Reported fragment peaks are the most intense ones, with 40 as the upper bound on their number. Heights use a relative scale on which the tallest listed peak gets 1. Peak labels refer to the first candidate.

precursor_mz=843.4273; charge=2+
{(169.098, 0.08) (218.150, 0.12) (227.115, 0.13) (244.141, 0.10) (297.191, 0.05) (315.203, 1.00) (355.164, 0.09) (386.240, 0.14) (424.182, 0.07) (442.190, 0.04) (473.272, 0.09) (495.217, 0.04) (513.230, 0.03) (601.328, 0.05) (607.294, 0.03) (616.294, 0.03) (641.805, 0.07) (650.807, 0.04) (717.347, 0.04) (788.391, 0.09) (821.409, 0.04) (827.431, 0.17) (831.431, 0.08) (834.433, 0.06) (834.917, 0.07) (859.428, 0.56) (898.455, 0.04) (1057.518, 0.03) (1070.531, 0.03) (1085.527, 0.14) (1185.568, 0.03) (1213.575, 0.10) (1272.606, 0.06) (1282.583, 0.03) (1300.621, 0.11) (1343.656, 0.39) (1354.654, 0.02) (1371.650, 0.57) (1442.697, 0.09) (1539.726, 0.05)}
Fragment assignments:
mz,ion
218.150,y(2) +AK
315.203,y(3) +P
386.240,y(4) +A
473.272,y(5) +S
601.328,y(6) +Q
827.431,y(8) +PE
898.455,y(9) +A
1070.531,y(11) +TA
1442.697,y(15)
244.141,b(2) +SR
616.294,b(6)
717.347,b(7) +T
788.391,b(8) +A
859.428,b(9) +A
1085.527,b(11) +PE
1213.575,b(12) +Q
607.294,b(12)²⁺
1300.621,b(13) +S
650.807,b(13)²⁺
1371.650,b(14) +A
1539.726,b(16) +PA
297.191,y(3)-H2O
227.115,b(2)-NH3
1282.583,b(13)-H2O
641.805,b(13)-H2O²⁺
831.431,a(9)
1343.656,a(14)
834.433,p-H2O²⁺
834.917,p-NH3²⁺
169.098,int. AP
355.164,int. PEQ
442.190,int. PEQS
513.230,int. PEQSA
Ranked matches:
- SRPSTSTAAPEQSAPAK (firm, 99%)
Formula: C69H116N22O27 | Calculated mass: 1684.8380 Da | Explained intensity: 94% | Cleavages seen: 11 of 16 | Precursor neutral mass: 1684.840 Da

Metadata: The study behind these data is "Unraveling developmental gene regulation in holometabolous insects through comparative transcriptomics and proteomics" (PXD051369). The sample was taken from Bombyx mori. Conditions of this sample: material: whole animal; time: egg, freshly laid (white); stage: egg. Enzyme: trypsin. MS instrument: Orbitrap Exploris 480 | fragmentation: HCD.